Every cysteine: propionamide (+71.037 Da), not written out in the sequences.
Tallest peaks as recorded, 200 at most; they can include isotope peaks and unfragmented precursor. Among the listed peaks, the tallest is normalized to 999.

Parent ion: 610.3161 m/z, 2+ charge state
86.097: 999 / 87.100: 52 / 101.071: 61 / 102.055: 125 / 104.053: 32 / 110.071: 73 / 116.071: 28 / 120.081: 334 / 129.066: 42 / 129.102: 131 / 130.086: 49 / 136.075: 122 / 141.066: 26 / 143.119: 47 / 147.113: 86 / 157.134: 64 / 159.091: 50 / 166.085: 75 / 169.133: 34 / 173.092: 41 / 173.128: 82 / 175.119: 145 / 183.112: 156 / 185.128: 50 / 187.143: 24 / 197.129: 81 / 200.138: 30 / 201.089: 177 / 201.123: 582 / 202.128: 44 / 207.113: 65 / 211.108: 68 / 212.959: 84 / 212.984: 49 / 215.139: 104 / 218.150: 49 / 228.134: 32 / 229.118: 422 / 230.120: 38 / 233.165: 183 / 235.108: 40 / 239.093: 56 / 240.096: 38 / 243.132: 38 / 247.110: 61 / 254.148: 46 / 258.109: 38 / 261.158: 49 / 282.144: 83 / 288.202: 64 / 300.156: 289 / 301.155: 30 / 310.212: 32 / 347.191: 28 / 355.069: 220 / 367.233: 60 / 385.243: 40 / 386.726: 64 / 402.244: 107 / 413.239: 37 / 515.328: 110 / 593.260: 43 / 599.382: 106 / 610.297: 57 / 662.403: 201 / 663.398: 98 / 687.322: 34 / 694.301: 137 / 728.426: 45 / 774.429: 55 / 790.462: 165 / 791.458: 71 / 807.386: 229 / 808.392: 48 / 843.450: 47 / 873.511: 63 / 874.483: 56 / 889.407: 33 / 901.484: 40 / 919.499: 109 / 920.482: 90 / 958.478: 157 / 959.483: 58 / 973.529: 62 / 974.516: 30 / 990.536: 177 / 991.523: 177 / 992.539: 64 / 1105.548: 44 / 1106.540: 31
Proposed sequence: LDAILTDMEAK
Estimated confidence: very strong
Formula: C52H90N12O19S
Calculated mass: 1218.6166 Da
Backbone bonds with an ion: 8 of 10
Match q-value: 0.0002
Source protein: 5-phosphohydroxy-L-lysine phospho-lyase (PHYKPL, E1B8R9)
Location: 429-439
Species: Bos taurus
Precursor neutral mass: 1218.618 Da
Fragment matches:
mz,ion
86.10,imm L/I
87.10,imm L/I isotope
102.06,imm E
104.05,imm M
129.10,y1-H2O
130.09,y1-NH3
147.11,y1
200.14,y2-H2O
201.12,a2
202.13,a2 isotope
211.11,b2-H2O
218.15,y2
229.12,b2
230.12,b2 isotope
282.14,b3-H2O
300.16,b3
347.19,y3
385.24,a4
413.24,b4
593.26,y5
694.30,y6
807.39,y7
808.39,y7 isotope
920.48,y8
991.52,y9

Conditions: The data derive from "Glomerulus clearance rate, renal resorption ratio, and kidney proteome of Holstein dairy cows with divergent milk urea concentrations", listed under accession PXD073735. The sample was taken from Bos taurus. Experimental condition: strain: German Holstein; material: kidney cortex and medulla; medium: total mixed ration, 15% crude protein. Digest: trypsin. The instrument used was Q Exactive HF.